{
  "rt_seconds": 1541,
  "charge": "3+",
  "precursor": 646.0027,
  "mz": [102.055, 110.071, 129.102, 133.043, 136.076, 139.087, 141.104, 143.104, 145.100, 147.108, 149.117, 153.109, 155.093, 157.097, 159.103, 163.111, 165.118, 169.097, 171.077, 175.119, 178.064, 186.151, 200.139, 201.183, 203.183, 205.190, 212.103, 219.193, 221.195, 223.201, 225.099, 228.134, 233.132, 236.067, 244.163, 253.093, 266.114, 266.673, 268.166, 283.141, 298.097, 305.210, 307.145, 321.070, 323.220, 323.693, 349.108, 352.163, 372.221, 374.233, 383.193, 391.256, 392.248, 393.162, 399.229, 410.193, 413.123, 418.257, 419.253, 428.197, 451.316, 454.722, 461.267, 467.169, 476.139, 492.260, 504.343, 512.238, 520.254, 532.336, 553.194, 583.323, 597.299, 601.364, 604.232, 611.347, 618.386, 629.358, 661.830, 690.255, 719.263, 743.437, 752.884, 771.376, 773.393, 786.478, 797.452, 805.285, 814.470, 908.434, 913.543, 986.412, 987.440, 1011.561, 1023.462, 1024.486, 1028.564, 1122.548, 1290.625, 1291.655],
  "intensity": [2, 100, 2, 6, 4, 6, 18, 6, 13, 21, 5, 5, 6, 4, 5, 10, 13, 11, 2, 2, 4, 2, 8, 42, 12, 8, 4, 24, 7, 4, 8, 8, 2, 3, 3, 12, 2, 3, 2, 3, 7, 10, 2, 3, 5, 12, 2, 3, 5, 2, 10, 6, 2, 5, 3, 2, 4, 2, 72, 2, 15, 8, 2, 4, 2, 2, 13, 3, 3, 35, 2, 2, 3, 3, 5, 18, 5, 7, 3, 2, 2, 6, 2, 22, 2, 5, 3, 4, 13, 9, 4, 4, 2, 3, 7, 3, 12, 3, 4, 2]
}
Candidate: [iTRAQ8plex]-NINPAVDHC[Carbamidomethyl]C[Carbamidomethyl]K[iTRAQ8plex]
Confidence in the match: high, 99%
Next best: none
Modifications: an iTRAQ 8-plex tag on the N-terminus, carbamidomethylation on C9, carbamidomethylation on C10 and an iTRAQ 8-plex tag on K11
Chemical formula: C67[13C]14H134N24[15N]2O24S2
Calculated mass: 1934.9916 Da
Explained intensity: 61%
Bond coverage: 10 of 10
Order not shown by the fragments: none
Ion assignments: imm(H) (110.07), b1 (419.25), b2 (532.34), y3 (771.38), y2 (611.35), int(PA-CO) (141.10), y1 (451.32), b5 (814.47), a2 (504.34), int(DH) (253.09), b7 (1028.56), int(PA) (169.10), int(PAVD) (383.19), intact tag (305.21), y4 (908.43), int(IN) (228.13), int(IN-CO) (200.14), int(DH-CO) (225.10), y4 2+ (454.72), int(HC[Carbamidomethyl]) (298.10), b3-NH3 (629.36), y5 (1023.46), a1 (391.26), imm(C(cam)) (133.04), b4 (743.44), a3 (618.39), a5 (786.48), b6 (913.54), int(DHC[Carbamidomethyl]) (413.12), int(NP) (212.10), y8 (1290.63), int(PAVDH) (520.25), int(C[Carbamidomethyl]C[Carbamidomethyl]) (321.07), b5-NH3 (797.45), y6 (1122.55), int(NPA) (283.14), y7 2+ (597.30), int(VDH) (352.16), y5 2+ (512.24), int(PAV) (268.17), b8 2+ (583.32)

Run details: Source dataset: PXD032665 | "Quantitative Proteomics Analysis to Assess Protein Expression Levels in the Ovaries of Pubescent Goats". The sample under study is from Capra hircus. Experimental condition: strain: Anhui white goat; material: ovary; itraq mix: prepubertal and pubertal ovaries. Digestion enzyme: trypsin. Recorded on Q Exactive HF.